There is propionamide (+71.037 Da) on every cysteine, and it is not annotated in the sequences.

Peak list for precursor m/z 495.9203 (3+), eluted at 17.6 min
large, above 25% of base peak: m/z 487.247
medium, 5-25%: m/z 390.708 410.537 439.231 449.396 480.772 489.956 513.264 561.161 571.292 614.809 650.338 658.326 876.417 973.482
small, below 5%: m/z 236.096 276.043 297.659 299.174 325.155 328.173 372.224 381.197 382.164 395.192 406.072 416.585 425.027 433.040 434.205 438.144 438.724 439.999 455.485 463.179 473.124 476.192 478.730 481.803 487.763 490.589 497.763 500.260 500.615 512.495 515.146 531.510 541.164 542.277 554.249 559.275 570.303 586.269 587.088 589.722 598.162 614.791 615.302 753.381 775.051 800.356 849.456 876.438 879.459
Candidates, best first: {"VASSPAPPEGPSHPR": 0.90}
Mods: none
Monoisotopic mass: 1484.7372 Da
Mass error: +1.3 ppm
Share of listed intensity explained: 50%
Bond coverage: 6 of 14
Organism: Homo sapiens
Stretches of unproven order: V1-A2, P5-A6, P8-E9, G10-R15
Explained peaks: internal APPE = 395.192; y8^2 = 438.724; y9-NH3^2 = 478.730; y9^2 = 487.247; b6 = 513.264; y11^2 = 571.292; y12^2 = 614.809; y6 = 650.338; y13^2 = 658.326; y8 = 876.438; y9 = 973.482

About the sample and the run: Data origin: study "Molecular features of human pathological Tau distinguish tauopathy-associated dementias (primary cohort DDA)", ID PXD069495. Sample organism: Homo sapiens. Digestion enzyme: trypsin. MS instrument: timsTOF Pro.